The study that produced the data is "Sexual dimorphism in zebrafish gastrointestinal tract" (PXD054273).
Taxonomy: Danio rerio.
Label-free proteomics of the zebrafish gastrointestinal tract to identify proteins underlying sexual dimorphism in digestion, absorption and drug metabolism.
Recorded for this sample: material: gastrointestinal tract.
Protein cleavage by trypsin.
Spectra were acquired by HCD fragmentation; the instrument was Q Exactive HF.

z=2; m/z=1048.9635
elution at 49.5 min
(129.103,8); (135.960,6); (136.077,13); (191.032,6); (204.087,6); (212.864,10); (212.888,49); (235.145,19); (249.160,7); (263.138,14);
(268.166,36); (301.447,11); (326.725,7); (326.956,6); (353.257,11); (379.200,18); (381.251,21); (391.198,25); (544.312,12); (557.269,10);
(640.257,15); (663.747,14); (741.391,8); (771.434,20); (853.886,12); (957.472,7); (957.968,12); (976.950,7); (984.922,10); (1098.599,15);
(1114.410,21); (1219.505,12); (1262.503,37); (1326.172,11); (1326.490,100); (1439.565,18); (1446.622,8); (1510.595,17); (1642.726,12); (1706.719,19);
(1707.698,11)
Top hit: YVQPVALPN(deam)GC(cam)AADGTM(ox)C(cam)R - high
Modifications: deamidation on N9, carbamidomethylation on C11, oxidation on M17 and carbamidomethylation on C18
Formula: C86H137N25O30S3
Theoretical neutral mass: 2095.9125 Da
Precursor error: -0.0 ppm
Explained intensity: 54%
Backbone bonds with an ion: 7 of 18
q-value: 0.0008
Stretches of unproven order: Y1-V2, P4-V5, P8-N9, G10-D14, G15-R19
Annotated peaks:
- imm(Y), 136.077
- a2, 235.145
- b2, 263.138
- internal PVA, 268.166
- internal PVAL, 381.251
- b3, 391.198
- y5, 640.257
- y12^2, 663.747
- b7, 771.434
- y10, 1114.410
- y12, 1326.490
- y13, 1439.565
- y14, 1510.595
- y16-CH4SO, 1642.726
- y16, 1706.719